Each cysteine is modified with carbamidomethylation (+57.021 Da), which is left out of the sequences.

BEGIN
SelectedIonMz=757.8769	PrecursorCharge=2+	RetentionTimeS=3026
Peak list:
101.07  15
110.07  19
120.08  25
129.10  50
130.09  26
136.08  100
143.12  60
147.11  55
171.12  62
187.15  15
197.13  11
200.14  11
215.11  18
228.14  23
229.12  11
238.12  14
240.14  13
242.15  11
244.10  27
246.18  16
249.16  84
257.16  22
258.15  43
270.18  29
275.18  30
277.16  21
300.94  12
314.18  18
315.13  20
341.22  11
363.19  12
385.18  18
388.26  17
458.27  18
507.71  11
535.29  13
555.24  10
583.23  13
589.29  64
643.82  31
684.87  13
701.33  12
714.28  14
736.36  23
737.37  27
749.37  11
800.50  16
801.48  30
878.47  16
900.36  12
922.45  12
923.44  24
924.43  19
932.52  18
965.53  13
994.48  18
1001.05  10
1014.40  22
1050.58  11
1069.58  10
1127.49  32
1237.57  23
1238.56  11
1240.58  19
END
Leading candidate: LDGCHMWNLLQK [99%]
PTMs: only the fixed ones | Formula: C66H103N19O18S2 | Theoretical neutral mass: 1513.7170 Da | Precursor mass error: +14.7 ppm | Cleavages seen: 10 of 11 | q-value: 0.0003 | From protein: Carbamoyl-phosphate synthase small subunit (CKN69_01940, A0A5F0MX12) | Residues the ladder does not order: G3-C4
Peak labels: imm Q (101.07), imm H (110.07), y1-H2O (129.10), y1-NH3 (130.09), y1 (147.11), b2 (229.12), y2-H2O (257.16), a3 (258.15), y2 (275.18), int. NLL (341.22), y3 (388.26), b8++ (507.71), y8++ (535.29), b9-H2O++ (555.24), b5 (583.23), y10++ (643.82), y11++ (701.33), b6 (714.28), precursor-NH3++ (749.37), y6 (801.48), b7 (900.36), y7 (932.52), b8 (1014.40), y8 (1069.58), b9 (1127.49), b10 (1240.58)

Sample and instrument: Conditions of this sample: material: bacterial cells; medium: meat simulation medium; time: exponential growth phase. The proteins underwent trypsin digestion. Instrument and fragmentation method: Q Exactive HF-X, HCD.